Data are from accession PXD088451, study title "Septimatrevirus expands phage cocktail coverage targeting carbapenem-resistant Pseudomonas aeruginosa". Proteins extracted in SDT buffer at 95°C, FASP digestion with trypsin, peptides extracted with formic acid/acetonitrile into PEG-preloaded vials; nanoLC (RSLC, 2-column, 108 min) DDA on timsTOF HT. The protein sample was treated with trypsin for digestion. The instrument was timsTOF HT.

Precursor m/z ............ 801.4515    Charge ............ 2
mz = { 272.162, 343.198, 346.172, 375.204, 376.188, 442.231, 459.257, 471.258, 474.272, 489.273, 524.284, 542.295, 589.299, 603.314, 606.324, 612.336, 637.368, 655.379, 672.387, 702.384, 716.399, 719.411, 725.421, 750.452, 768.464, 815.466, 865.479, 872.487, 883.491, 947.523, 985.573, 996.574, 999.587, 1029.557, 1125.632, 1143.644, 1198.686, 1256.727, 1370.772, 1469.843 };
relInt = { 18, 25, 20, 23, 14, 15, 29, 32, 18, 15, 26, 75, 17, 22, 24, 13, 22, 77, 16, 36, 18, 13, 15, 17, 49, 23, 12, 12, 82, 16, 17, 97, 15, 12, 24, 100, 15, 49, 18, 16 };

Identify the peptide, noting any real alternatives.
SAIAQALLDLFLNVN
Estimated confidence: confident

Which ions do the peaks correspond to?
b3 272.162, b4 343.198, y3 346.172, int FLN 375.204, int DLF 376.188, y4-NH3 442.231, y4 459.257, b5 471.258, int FLNV 474.272, int LDLF 489.273, b6-H2O 524.284, b6 542.295, y5-NH3 589.299, y5 606.324, b7-H2O 637.368, b7 655.379, y6-NH3 702.384, y6 719.411, b8-H2O 750.452, b8 768.464, b9-H2O 865.479, b9 883.491, y8 947.523, b10 996.574, b11-H2O 1125.632, b11 1143.644, b12 1256.727, b13 1370.772, b14 1469.843